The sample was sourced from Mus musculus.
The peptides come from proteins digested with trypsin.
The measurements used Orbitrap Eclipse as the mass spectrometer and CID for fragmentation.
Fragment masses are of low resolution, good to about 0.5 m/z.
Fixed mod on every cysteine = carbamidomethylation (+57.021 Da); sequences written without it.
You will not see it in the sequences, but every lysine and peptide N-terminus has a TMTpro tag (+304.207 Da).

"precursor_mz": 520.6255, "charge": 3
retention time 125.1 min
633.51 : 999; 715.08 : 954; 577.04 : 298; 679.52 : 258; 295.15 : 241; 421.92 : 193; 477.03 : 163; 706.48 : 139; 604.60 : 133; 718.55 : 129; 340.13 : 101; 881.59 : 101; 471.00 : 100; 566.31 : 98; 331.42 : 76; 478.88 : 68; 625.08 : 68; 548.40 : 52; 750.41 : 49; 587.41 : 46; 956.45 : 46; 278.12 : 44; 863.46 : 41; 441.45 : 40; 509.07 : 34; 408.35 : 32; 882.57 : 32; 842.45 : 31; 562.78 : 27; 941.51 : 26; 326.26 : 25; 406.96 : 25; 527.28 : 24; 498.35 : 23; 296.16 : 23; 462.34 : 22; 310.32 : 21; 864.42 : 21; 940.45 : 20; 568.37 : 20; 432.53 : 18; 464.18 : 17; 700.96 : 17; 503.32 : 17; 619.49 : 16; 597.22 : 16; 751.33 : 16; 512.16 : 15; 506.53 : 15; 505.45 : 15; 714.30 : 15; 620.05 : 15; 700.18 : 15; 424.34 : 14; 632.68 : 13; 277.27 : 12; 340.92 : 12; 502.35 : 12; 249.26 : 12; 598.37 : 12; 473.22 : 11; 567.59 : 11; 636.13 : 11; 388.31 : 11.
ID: SSSIYNPVIYI - confident
Calculated monoisotopic mass: 1558.8568 Da; Bond coverage: 8 of 10; Protein: Rhodopsin (Rho, P15409); Residues: 297-307; Protein's organism: Mus musculus; Neutral mass: 1558.855 Da; Peptide ends: one end was not made by the enzyme; Residues the ladder does not order: S1-S3
Explained peaks:
  295.15 y2
  408.35 y3
  421.92 b5^2
  478.88 b6^2
  527.28 b7^2
  548.40 b3-H2O
  566.31 b3
  577.04 b8^2
  604.60 y5
  633.51 b9^2
  679.52 b4
  715.08 b10^2
  718.55 y6
  842.45 b5
  881.59 y7
  882.57 y7 13C
  956.45 b6